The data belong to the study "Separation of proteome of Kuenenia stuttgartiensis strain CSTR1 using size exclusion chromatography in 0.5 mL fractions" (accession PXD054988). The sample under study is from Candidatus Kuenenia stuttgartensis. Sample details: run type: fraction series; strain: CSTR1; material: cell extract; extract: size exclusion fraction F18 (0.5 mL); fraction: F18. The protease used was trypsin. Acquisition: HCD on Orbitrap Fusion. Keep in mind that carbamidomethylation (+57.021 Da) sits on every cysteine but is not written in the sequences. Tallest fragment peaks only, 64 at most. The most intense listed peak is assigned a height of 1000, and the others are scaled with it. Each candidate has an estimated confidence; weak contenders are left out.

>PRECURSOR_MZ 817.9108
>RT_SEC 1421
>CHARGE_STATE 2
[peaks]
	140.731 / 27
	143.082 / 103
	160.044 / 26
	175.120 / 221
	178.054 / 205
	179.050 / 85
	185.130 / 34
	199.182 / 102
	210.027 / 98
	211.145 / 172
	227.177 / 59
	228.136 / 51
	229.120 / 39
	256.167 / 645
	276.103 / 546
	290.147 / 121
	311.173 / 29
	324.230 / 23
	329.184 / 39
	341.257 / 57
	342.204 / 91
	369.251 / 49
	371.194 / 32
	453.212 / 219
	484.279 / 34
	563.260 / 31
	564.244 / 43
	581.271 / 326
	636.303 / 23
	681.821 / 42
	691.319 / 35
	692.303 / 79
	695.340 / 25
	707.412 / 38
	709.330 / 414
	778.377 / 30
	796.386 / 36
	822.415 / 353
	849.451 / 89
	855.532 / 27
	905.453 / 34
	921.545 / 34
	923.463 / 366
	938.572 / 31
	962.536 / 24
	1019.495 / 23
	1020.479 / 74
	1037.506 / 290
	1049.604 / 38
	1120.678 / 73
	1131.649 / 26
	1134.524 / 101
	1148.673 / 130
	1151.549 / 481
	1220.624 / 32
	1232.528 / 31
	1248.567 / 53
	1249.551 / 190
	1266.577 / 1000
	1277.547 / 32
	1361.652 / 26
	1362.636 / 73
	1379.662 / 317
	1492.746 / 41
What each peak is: {"b(2)": 143.082, "y(1)": 175.120, "int AL": 185.130, "int LL-CO": 199.182, "int LL": 227.177, "int LD": 229.120, "b(3)": 256.167, "y(2)": 290.147, "int NTL-H2O": 311.173, "int NTL": 329.184, "a(4)": 341.257, "int LLD": 342.204, "b(4)": 369.251, "y(3)": 453.212, "b(5)": 484.279, "y(4)-H2O": 563.260, "y(4)-NH3": 564.244, "y(4)": 581.271, "y(11)-NH3^2": 681.821, "y(5)-H2O": 691.319, "y(5)-NH3": 692.303, "b(7)-NH3": 695.340, "y(5)": 709.330, "b(8)-NH3": 796.386, "y(6)": 822.415, "y(7)-H2O": 905.453, "y(7)": 923.463, "y(8)-H2O": 1019.495, "y(8)-NH3": 1020.479, "y(8)": 1037.506, "y(9)-NH3": 1134.524, "y(9)": 1151.549, "y(10)-H2O": 1248.567, "y(10)-NH3": 1249.551, "y(10)": 1266.577, "y(11)-H2O": 1361.652, "y(11)-NH3": 1362.636, "y(11)": 1379.662, "y(12)": 1492.746}
Proposed peptide: AALLDNNTLQQYDR, near certain
Modified residues: none; Precursor error: +0.6 ppm; Bond coverage: 12 of 13; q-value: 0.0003; Protein: Zinc ribbon domain protein (KsCSTR_46720, Q1PW64); Residues: 168-181; Protein's organism: Kuenenia stuttgartiensis; Observed mass: 1633.807 Da; Peptide ends: one end was not made by the enzyme; Order not fixed by the main ion series: none